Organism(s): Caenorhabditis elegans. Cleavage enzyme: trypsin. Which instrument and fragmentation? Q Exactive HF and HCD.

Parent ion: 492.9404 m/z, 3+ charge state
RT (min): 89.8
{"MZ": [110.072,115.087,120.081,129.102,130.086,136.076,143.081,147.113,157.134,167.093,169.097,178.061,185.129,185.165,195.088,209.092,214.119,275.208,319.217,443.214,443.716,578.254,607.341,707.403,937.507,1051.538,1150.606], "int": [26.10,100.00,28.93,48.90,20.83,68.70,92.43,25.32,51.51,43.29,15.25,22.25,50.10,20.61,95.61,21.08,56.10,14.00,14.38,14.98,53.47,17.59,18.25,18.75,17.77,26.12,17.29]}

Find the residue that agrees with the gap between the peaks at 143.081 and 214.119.
The gap is 71.038, which matches alanine (A), residue mass 71.037.

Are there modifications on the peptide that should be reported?
No, none.

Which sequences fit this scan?
- AAALVNTEFGLDKK (prob. 99%)

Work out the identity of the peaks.
a2 115.087, F immonium 120.081, y1-H2O 129.102, y1-NH3 130.086, b2 143.081, y1 147.113, int AL-CO 157.134, int AL 185.129, b3 214.119, y2 275.208, y6 707.403, y8 937.507, y9 1051.538, y10 1150.606

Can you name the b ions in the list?
b2 and b3.

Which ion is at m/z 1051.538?
m/z 1051.538 = y9; the last 9 residues (NTEFGLDKK), charge 1+.

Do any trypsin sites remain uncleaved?
Missed cleavages: 1; C-terminal to K13.

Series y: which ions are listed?
y1, y2, y6, y8, y9 and y10.